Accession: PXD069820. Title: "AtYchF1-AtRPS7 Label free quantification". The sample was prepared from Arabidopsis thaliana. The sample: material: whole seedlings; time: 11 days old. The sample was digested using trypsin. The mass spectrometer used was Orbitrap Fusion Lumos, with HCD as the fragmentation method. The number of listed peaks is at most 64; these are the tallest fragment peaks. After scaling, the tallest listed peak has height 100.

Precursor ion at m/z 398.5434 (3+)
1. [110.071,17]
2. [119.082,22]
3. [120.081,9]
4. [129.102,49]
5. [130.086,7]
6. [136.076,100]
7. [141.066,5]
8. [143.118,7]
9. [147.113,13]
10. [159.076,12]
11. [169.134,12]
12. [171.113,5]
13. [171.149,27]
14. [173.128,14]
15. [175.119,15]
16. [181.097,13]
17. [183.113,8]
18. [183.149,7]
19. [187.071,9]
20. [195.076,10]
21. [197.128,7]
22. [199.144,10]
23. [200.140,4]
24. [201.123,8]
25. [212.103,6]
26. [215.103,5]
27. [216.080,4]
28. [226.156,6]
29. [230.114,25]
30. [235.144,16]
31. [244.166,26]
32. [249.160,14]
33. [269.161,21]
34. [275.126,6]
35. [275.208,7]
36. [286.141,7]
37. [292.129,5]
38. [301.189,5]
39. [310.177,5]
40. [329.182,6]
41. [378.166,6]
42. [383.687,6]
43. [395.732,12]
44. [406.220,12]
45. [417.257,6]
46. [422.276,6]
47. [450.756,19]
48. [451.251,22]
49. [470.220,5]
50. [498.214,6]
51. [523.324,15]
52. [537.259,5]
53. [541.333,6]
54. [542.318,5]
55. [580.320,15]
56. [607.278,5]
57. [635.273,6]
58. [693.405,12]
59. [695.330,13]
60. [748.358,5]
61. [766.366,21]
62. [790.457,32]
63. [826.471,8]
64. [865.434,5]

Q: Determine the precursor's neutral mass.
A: Taking the proton mass 1.00728 off the m/z and then multiplying by 3 gives 1192.608 Da.

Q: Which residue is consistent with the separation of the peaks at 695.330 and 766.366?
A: The interval measures 71.036 and matches alanine (A), residue mass 71.037.

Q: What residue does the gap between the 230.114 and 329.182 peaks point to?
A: Gap: 99.068 | Match: valine (V) | Residue mass: 99.068

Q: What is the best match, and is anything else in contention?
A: TQVVAGTMHHL
Assignment confidence: confident, 99%
Next best: none

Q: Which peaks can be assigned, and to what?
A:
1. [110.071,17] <imm. H>
2. [119.082,22] <n/a>
3. [120.081,9] <n/a>
4. [129.102,49] <n/a>
5. [130.086,7] <n/a>
6. [136.076,100] <n/a>
7. [141.066,5] <n/a>
8. [143.118,7] <n/a>
9. [147.113,13] <n/a>
10. [159.076,12] <n/a>
11. [169.134,12] <n/a>
12. [171.113,5] <n/a>
13. [171.149,27] <n/a>
14. [173.128,14] <n/a>
15. [175.119,15] <n/a>
16. [181.097,13] <n/a>
17. [183.113,8] <n/a>
18. [183.149,7] <n/a>
19. [187.071,9] <n/a>
20. [195.076,10] <n/a>
21. [197.128,7] <n/a>
22. [199.144,10] <n/a>
23. [200.140,4] <n/a>
24. [201.123,8] <n/a>
25. [212.103,6] <b2-H2O>
26. [215.103,5] <n/a>
27. [216.080,4] <n/a>
28. [226.156,6] <n/a>
29. [230.114,25] <b2>
30. [235.144,16] <n/a>
31. [244.166,26] <n/a>
32. [249.160,14] <n/a>
33. [269.161,21] <y2>
34. [275.126,6] <n/a>
35. [275.208,7] <n/a>
36. [286.141,7] <n/a>
37. [292.129,5] <n/a>
38. [301.189,5] <a3>
39. [310.177,5] <n/a>
40. [329.182,6] <b3>
41. [378.166,6] <n/a>
42. [383.687,6] <y7++>
43. [395.732,12] <n/a>
44. [406.220,12] <y3>
45. [417.257,6] <n/a>
46. [422.276,6] <n/a>
47. [450.756,19] <n/a>
48. [451.251,22] <n/a>
49. [470.220,5] <n/a>
50. [498.214,6] <n/a>
51. [523.324,15] <n/a>
52. [537.259,5] <y4>
53. [541.333,6] <n/a>
54. [542.318,5] <n/a>
55. [580.320,15] <n/a>
56. [607.278,5] <n/a>
57. [635.273,6] <n/a>
58. [693.405,12] <n/a>
59. [695.330,13] <y6>
60. [748.358,5] <y7-H2O>
61. [766.366,21] <y7>
62. [790.457,32] <n/a>
63. [826.471,8] <n/a>
64. [865.434,5] <y8>

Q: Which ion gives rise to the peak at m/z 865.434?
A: Ion: y8. m/z: 865.434. Corresponds to the last 8 residues (VAGTMHHL), charge 1+.

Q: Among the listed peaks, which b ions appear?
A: b2 and b3.

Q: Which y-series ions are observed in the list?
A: y2, y3, y4, y6, y7 and y8.

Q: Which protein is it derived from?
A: Cysteine proteinase inhibitor 1 (CYS1, Q945Q1), residues 54 to 64; it is shared, with other genes numbering 2.